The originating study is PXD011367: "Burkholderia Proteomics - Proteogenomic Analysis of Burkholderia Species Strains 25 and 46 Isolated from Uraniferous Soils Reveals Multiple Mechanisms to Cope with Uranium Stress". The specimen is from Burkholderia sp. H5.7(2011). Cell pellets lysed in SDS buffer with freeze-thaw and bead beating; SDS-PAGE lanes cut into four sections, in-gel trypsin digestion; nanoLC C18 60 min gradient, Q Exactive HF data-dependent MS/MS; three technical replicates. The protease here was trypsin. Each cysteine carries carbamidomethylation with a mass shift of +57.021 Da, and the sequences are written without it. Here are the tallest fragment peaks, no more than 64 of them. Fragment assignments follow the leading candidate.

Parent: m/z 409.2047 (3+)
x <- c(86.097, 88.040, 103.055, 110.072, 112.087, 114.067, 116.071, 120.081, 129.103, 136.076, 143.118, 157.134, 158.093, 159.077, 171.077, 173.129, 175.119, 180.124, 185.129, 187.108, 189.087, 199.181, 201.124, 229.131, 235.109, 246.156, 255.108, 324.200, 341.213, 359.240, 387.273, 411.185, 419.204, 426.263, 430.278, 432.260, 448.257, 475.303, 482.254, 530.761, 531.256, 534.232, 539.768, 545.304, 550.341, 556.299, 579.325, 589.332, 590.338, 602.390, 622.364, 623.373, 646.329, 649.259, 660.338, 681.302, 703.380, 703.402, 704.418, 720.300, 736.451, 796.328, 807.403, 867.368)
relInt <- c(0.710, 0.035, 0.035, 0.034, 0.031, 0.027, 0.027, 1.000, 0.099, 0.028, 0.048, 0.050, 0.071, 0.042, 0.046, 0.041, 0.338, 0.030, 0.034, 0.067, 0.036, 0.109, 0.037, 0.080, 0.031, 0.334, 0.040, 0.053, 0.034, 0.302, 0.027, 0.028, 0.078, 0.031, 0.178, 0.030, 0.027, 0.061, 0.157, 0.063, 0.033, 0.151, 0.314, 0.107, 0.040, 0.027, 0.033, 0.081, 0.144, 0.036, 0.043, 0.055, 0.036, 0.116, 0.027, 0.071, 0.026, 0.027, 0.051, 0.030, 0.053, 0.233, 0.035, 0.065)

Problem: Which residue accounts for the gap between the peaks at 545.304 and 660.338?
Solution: The gap amounts to 115.034; the matching residue is aspartate (D) at residue mass 115.027.

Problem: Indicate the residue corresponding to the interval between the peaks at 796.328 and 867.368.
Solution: The residue matching the gap of 71.040 is alanine (A), residue mass 71.037.

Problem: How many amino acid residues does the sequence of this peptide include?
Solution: The peptide has 10 residues.

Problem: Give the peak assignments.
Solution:
  175.119 y1
  246.156 y2
  359.240 y3
  180.124 y3^2+
  430.278 y4
  545.304 y5
  660.338 y6
  807.403 y7
  482.254 y8^2+
  539.768 y9^2+
  419.204 b3
  681.302 b5
  796.328 b6
  867.368 b7
  158.093 y1-NH3
  229.131 y2-NH3
  530.761 y9-H2O^2+
  531.256 y9-NH3^2+
  235.109 a2
  157.134 internal-AL-CO
  185.129 internal-AL
  534.232 internal-DRFD
  86.097 immonium L/I
  88.040 immonium D
  112.087 immonium R-NH3
  120.081 immonium F

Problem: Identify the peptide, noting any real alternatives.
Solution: FDRFDDALAR, secure

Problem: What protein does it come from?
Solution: Aldehyde dehydrogenase (CO711_32485, A0ABN5D3G4, Burkholderia cepacia), residues 390 to 399; the same sequence is also encoded elsewhere (other genes: 9).

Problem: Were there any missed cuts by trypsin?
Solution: 1 in total, after R3.